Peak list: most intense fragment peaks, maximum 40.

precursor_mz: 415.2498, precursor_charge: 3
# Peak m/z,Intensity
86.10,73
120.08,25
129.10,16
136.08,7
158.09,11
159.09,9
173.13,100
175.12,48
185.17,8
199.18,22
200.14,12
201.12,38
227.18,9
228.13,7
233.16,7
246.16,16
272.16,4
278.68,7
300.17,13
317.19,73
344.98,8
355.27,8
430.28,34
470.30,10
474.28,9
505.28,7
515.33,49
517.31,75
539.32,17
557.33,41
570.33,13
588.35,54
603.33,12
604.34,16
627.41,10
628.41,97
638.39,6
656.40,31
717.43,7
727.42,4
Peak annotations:
175.12	y1 +R
246.16	y2 +A
317.19	y3 +A
430.28	y4 +L
517.31	y5 +S
588.35	y6 +A
355.27	b3 +KLI
470.30	b4 +D
557.33	b5 +S
656.40	b6 +V
158.09	y1-NH3
300.17	y3-NH3
570.33	y6-H2O
539.32	b5-H2O
638.39	b6-H2O
173.13	int SL-CO
199.18	int LI-CO
201.12	int SL
227.18	int LI
86.10	imm L/I
Possible identities:
1. KLIDSVASLAAR (secure, 99%)
Modifications: none
Molecular formula: C54H98N16O17
Precursor error: -1.6 ppm
Intensity explained: 68%
Cleavages seen: 9 of 11
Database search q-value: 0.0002
Protein: Transport protein USO1 (SMACR_09359, A0A8S8ZFR5)
Precursor neutral mass: 1242.728 Da

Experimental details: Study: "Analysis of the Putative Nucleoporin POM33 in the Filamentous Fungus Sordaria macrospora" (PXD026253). The specimen is from Sordaria macrospora. Experimental condition: material: mycelium; medium: biomalt maize medium (BMM), liquid; time: 3 days growth; extract: anti-TagRFP-T pulldown, in-gel tryptic digest. Protease used: trypsin. These spectra were measured on Q Exactive HF. The peak lists were processed by MaxQuant, which moves fragments of known charge to their 1+ m/z.